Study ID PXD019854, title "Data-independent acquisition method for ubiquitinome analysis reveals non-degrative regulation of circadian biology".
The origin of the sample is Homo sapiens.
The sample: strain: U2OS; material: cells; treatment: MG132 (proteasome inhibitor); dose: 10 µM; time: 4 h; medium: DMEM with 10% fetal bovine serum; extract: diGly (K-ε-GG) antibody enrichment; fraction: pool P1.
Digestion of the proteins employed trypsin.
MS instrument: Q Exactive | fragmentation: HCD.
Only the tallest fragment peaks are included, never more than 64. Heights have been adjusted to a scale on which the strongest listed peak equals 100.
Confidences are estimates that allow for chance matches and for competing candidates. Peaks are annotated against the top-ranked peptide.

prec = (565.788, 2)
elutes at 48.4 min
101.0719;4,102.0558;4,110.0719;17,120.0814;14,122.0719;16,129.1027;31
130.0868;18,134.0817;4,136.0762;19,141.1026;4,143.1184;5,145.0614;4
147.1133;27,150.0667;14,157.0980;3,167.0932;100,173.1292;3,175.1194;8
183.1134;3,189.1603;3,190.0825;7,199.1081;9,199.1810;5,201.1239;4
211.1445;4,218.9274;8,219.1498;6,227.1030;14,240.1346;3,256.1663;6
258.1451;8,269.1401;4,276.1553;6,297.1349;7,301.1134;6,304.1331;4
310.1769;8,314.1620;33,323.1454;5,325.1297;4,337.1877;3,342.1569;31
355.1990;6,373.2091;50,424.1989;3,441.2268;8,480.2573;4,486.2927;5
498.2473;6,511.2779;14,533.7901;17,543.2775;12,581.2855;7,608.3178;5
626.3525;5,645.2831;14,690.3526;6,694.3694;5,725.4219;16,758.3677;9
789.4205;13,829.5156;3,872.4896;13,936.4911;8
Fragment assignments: imm E at 102.06, imm H at 110.07, imm F at 120.08, y1-H2O at 129.10, y1-NH3 at 130.09, y1 at 147.11, internal VG at 157.10, a1 at 167.09, internal PE-CO at 199.11, internal LP at 211.14, internal PE at 227.10, y2-H2O at 258.15, y2 at 276.16, internal VGM(+15.99) at 304.13, a2 at 314.16, b5++ at 323.15, b2 at 342.16, y3-H2O at 355.20, y3 at 373.21, b3 at 441.23, y4 at 486.29, b4 at 498.25, precursor-CH4SO++ at 533.79, b5-CH4SO at 581.29, y6-CH4SO at 626.35, b5 at 645.28, y6 at 690.35, b6-CH4SO at 694.37, y7-CH4SO at 725.42, b6 at 758.37, y7 at 789.42, y8-CH4SO at 872.49, y8 at 936.49
Rank 1: (+57.02)-HFVGM(+15.99)LPEK
Match probability: 70%
Other contenders: H(+57.02)FVGM(+15.99)LPEK [15%]
The fragments leave the site open.
Species: Homo sapiens | Measured neutral mass: 1129.561 Da